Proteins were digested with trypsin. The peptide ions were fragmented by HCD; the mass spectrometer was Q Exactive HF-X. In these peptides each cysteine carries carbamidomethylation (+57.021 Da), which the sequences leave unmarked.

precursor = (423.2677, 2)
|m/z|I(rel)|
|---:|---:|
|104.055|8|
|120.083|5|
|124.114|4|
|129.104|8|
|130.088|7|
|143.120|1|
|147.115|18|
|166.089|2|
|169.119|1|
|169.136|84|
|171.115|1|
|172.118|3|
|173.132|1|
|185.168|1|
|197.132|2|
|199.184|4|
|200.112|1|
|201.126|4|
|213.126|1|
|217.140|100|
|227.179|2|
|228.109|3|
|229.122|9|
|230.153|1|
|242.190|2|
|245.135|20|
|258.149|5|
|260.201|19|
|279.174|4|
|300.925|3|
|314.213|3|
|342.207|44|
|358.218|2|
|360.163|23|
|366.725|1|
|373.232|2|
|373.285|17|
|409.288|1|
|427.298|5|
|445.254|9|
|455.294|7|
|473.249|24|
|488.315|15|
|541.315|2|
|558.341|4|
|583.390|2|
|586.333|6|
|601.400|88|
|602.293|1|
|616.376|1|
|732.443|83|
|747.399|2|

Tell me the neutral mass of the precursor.
(m/z − 1.00728) × 2 = 844.521 Da.

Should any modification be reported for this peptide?
Negative.

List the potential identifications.
IMLDLIK
Match confidence: near certain

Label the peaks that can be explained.
| m/z | ion |
|---|---|
| 104.055 | immonium M |
| 129.104 | y1-H2O |
| 130.088 | y1-NH3 |
| 147.115 | y1 |
| 199.184 | internal-LI-CO |
| 201.126 | internal-LD-CO |
| 217.140 | a2 |
| 227.179 | internal-LI |
| 229.122 | internal-LD |
| 242.190 | y2-H2O |
| 245.135 | b2 |
| 260.201 | y2 |
| 342.207 | internal-LDL |
| 358.218 | b3 |
| 360.163 | internal-MLD |
| 366.725 | y6++ |
| 373.285 | y3 |
| 445.254 | a4 |
| 455.294 | internal-LDLI |
| 473.249 | b4 |
| 488.315 | y4 |
| 558.341 | a5 |
| 583.390 | y5-H2O |
| 586.333 | b5 |
| 601.400 | y5 |
| 732.443 | y6 |